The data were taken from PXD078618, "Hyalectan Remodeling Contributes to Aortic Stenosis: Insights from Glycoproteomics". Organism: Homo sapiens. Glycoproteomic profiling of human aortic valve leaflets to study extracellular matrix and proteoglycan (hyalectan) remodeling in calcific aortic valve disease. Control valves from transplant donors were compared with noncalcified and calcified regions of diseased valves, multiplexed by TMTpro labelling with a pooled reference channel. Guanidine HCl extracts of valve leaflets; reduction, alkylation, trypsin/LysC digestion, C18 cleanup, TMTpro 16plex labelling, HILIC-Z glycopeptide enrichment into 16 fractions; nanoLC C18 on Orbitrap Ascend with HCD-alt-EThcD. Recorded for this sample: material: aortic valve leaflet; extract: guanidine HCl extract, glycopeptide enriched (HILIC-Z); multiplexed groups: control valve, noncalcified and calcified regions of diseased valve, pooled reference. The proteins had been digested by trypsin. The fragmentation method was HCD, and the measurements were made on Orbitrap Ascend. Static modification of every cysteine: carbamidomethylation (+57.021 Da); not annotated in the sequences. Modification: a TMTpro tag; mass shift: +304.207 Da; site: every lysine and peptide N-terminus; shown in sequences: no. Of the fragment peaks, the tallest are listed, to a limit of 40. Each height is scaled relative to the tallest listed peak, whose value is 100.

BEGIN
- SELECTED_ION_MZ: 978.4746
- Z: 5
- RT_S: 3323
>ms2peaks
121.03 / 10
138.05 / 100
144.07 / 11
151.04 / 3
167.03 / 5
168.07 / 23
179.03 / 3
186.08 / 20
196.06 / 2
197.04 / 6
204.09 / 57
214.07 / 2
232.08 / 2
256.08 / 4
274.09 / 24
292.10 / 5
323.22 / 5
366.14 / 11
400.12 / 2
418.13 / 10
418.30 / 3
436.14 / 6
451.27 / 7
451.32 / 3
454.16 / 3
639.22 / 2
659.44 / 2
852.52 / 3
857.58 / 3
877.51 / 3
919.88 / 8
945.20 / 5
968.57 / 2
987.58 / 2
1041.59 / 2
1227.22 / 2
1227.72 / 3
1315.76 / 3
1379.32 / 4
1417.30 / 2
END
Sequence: unassigned
Observed mass: 4887.337 Da